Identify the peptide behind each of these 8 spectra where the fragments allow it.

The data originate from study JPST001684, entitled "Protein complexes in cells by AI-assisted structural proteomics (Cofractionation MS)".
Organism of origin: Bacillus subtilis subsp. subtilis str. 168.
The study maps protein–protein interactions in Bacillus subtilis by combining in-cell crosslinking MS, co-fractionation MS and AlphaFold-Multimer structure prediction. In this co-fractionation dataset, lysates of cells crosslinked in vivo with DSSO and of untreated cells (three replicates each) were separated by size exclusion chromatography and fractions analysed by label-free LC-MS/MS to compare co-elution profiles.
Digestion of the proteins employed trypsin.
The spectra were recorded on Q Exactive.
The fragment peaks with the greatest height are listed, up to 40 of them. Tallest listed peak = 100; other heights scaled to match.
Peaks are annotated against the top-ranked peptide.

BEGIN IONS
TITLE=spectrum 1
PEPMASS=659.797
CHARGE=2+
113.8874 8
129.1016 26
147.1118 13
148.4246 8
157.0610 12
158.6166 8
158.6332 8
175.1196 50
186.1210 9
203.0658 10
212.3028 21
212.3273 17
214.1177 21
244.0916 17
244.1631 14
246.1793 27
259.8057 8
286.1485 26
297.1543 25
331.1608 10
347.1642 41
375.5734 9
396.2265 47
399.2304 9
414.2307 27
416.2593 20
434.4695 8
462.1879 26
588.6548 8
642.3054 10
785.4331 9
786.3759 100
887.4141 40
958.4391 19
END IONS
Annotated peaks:
175.1196 → y1
203.0658 → b2
331.1608 → internal-GTAT
347.1642 → y3
462.1879 → y4
786.3759 → y7
887.4141 → y8
958.4391 → y9
Peptide candidates:
* SDGTATPVQN[Deamidated]GDR - 98%
PTMs: deamidation on N10

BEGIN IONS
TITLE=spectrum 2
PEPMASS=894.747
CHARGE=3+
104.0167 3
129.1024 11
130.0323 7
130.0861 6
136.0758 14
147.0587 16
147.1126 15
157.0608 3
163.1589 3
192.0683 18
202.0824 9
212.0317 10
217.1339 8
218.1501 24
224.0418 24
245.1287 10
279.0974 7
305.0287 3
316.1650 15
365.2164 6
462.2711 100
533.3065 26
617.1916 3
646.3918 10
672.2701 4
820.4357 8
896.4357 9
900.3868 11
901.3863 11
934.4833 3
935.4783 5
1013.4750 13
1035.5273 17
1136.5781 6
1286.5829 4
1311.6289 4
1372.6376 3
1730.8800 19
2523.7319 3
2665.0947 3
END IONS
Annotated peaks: -
Peptide candidates: no confident match

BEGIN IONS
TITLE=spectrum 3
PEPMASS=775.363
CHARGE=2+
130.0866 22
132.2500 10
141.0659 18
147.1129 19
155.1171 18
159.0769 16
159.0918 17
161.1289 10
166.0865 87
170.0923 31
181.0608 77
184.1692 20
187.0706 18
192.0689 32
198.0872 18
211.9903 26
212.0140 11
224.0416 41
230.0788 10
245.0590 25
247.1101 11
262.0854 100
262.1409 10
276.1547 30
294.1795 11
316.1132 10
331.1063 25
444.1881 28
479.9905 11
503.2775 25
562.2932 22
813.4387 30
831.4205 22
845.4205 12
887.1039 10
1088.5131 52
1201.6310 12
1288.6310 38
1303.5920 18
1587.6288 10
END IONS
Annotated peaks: -
Peptide candidates: unknown

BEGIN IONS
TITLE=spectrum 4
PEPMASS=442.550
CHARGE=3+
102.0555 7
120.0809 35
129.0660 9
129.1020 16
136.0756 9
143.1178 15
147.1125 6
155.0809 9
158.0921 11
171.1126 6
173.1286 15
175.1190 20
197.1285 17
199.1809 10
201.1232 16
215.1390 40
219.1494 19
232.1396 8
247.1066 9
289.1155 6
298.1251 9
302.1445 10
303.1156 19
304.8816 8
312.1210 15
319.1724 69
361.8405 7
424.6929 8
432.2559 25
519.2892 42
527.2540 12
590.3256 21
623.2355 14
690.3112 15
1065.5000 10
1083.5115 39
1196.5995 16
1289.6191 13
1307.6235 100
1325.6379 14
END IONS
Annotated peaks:
102.0555 → a1
143.1178 → internal-IG-CO
158.0921 → y1-NH3
171.1126 → internal-IG
173.1286 → internal-SI-CO
175.1190 → y1
201.1232 → internal-SI
215.1390 → a2
232.1396 → y2
302.1445 → y3-NH3
319.1724 → y3
361.8405 → y11^3
432.2559 → y4
519.2892 → y5
590.3256 → y6
623.2355 → b6
1065.5000 → y11-H2O
1083.5115 → y11
1196.5995 → y12
1325.6379 → p
Peptide candidates:
* EIGVGEIASISGR with a calcium ion in place of two protons (+37.947 Da); the site is not settled - 90%

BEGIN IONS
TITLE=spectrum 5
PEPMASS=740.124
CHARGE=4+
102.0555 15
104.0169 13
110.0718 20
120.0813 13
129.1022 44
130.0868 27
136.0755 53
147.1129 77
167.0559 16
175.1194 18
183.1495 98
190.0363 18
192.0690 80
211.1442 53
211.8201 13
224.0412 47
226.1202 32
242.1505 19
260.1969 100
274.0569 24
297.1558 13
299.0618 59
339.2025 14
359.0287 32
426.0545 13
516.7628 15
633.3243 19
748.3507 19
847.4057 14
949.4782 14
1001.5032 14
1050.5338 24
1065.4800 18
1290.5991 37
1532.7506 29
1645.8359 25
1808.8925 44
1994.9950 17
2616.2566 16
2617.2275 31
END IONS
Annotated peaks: -
Peptide candidates: no peptide assigned

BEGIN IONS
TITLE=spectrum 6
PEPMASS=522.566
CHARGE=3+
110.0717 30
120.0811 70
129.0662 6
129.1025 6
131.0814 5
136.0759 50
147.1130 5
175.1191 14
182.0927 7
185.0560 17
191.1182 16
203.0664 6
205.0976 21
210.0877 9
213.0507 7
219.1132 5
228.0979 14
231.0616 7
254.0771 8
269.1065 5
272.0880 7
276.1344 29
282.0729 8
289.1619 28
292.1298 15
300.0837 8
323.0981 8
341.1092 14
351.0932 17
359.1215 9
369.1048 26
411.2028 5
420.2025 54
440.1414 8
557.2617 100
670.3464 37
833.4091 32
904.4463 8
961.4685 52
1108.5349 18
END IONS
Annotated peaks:
110.0717 → immonium H
120.0811 → immonium F
129.0662 → internal-GA
136.0759 → immonium Y
175.1191 → y1
185.0560 → a2
191.1182 → internal-AF-CO
203.0664 → internal-DS
205.0976 → internal-FG
213.0507 → b2
219.1132 → internal-AF
269.1065 → internal-HM
272.0880 → a3
276.1344 → internal-AFG
282.0729 → b3-H2O
289.1619 → y3
292.1298 → internal-GAY
300.0837 → b3
369.1048 → b4-H2O
420.2025 → y4
440.1414 → b5-H2O
557.2617 → y5
670.3464 → y6
833.4091 → y7
904.4463 → y8
961.4685 → y9
1108.5349 → y10
Peptide candidates:
* D[Dehydrated]DSSAFGAYLHMGGR - 40%
* DD[Dehydrated]SSAFGAYLHMGGR - 40%
* DDS[Dehydrated]SAFGAYLHMGGR - 10%

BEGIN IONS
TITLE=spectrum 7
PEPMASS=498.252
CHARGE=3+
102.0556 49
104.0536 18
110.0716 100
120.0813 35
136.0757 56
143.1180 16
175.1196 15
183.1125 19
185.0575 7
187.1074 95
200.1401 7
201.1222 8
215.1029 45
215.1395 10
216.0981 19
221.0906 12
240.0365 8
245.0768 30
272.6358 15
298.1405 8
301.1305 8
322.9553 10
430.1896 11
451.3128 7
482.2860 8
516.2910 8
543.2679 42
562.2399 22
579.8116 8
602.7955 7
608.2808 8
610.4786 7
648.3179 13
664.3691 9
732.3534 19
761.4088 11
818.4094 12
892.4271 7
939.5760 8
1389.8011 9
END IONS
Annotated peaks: -
Peptide candidates: no peptide assigned

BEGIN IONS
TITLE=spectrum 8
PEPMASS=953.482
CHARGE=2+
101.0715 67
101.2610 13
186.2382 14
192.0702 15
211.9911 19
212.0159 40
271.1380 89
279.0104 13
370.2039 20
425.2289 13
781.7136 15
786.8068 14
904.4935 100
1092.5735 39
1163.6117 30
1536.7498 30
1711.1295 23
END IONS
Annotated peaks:
101.0715 → immonium Q
271.1380 → b3
370.2039 → b4
904.4935 → y8
1092.5735 → y10
1163.6117 → y11
1536.7498 → y14
Peptide candidates:
* AAQVSE[Methyl]E[Methyl]ASTPQGFNTLK - 40%